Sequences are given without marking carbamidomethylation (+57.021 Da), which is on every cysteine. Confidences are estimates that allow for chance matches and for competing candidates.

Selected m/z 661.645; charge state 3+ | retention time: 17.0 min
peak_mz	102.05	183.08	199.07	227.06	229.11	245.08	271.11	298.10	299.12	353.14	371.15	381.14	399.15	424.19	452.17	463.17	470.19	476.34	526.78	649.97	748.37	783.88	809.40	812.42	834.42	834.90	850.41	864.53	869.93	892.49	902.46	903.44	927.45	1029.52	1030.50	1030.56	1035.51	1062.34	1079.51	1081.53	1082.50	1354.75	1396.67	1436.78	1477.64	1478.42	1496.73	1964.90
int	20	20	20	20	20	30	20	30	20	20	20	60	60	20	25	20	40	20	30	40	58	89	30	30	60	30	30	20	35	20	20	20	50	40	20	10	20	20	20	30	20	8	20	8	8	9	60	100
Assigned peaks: 1029.52 = y8; 1396.67 = y11 +ETH; 748.37 = y12(2+) +V; 783.88 = y13(2+) +A; 834.42 = y14(2+) +T; 869.93 = y15(2+) +A; 927.45 = y16(2+) +D; 245.08 = b2 +ED; 227.06 = b2-H2O; 298.10 = b3-H2O; 399.15 = b4-H2O; 470.19 = b5-H2O; 1477.64 = b13-H2O; 102.05 = a1
Assignment: EDATAVETHHFEQAIER
Confidence: probable
Modifications: none
Calculated mass: 1981.9130 Da
Bond coverage: 7 of 16
Neutral mass: 1981.913 Da

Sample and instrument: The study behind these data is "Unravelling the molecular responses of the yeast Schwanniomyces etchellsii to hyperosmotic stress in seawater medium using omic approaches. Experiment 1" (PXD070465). Peptides were generated by digestion with trypsin. Recorded on TripleTOF 6600+.